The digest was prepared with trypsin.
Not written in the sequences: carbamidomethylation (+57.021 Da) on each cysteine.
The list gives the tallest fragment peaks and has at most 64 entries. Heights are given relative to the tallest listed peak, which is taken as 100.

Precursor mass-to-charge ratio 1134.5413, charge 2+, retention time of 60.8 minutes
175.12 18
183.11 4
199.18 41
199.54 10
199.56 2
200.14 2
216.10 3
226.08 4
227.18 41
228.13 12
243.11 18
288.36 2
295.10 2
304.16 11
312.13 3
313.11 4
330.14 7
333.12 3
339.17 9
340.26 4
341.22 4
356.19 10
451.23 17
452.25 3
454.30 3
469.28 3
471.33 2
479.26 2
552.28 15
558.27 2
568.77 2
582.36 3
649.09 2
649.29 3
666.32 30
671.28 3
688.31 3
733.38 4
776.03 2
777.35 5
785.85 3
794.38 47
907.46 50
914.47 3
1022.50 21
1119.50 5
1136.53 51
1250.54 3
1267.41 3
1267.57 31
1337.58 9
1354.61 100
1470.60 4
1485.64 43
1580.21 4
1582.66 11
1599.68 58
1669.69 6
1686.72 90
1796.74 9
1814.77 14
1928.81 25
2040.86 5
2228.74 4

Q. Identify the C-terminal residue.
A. R (arginine).

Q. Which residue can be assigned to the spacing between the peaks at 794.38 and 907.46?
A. Gap: 113.08 | Match: leucine or isoleucine (L/I) | Residue mass: 113.08

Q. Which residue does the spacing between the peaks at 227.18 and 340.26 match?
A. Spacing 113.08 -> leucine or isoleucine (L/I), residue mass 113.08.

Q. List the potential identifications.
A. IILNQSNMSMNDIQNTFER
Reliability: 0.99

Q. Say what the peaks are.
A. 175.12 [y1], 304.16 [y2], 451.23 [y3], 552.28 [y4], 666.32 [y5], 794.38 [y6], 907.46 [y7], 1022.50 [y8], 1136.53 [y9], 568.77 [y9^2], 1267.57 [y10], 1354.61 [y11], 1485.64 [y12], 1599.68 [y13], 1686.72 [y14], 1814.77 [y15], 1928.81 [y16], 227.18 [b2], 340.26 [b3], 454.30 [b4], 582.36 [b5], 914.47 [b8], 649.29 [y5-NH3], 777.35 [y6-NH3], 1119.50 [y9-NH3], 1250.54 [y10-NH3], 1337.58 [y11-NH3], 1582.66 [y13-NH3], 1669.69 [y14-NH3], 199.18 [a2], 200.14 [int LN-CO], 216.10 [int QS], 228.13 [int LN], 243.11 [int NQ], 312.13 [int NQS-H2O], 330.14 [int NQS], 333.12 [int SNM], 341.22 [int ILN], 356.19 [int LNQ], 469.28 [int ILNQ]